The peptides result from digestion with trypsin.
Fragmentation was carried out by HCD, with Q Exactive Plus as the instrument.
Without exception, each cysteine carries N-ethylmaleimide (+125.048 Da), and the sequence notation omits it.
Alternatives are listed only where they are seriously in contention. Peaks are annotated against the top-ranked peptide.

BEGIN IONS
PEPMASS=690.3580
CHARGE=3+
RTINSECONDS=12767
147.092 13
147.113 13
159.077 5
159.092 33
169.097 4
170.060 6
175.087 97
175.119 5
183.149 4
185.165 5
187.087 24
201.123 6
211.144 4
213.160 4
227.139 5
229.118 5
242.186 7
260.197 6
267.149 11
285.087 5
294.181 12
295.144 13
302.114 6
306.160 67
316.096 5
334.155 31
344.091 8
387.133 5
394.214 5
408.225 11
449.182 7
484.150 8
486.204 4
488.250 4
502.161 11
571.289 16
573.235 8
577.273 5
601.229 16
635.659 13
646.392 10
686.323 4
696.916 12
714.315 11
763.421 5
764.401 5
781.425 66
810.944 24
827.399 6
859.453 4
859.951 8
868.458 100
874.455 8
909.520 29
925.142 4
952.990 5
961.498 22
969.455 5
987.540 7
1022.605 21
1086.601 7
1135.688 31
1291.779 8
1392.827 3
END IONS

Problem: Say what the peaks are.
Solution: {"y14^2": 868.458, "a2": 306.160, "y6": 781.425, "W immonium": 159.092, "b2": 334.155, "y9": 1135.688, "y7": 909.520, "y13^2": 810.944, "y15^2": 961.498, "y8": 1022.605, "y4": 571.289, "y1": 147.113, "y2": 294.181, "y12^2": 696.916, "internal DCTG": 502.161, "y3": 408.225, "y11^2": 646.392, "y11": 1291.779, "internal DC": 344.091, "y14-NH3^2": 859.951, "b3": 449.182, "internal LK": 242.186, "internal WD": 302.114, "y6-NH3": 764.401, "internal VL-CO": 185.165, "internal DC-CO": 316.096, "internal TG": 159.077, "internal CTG": 387.133, "internal VL": 213.160, "internal PIYN": 488.250, "y14-H2O^2": 859.453, "internal CTGV": 486.204, "internal PI-CO": 183.149, "internal PI": 211.144, "y12": 1392.827}

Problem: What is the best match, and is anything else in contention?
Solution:
1. FWDCTGVLLKPIYNFK (confident, 99%)

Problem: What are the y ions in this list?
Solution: y1, y2, y3, y4, y6, y7, y8, y9, y11, y12, y13, y14 and y15.

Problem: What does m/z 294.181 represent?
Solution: The identity of the m/z 294.181 peak is y2: the last 2 residues (FK), charge 1+.

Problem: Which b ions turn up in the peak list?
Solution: b2 and b3.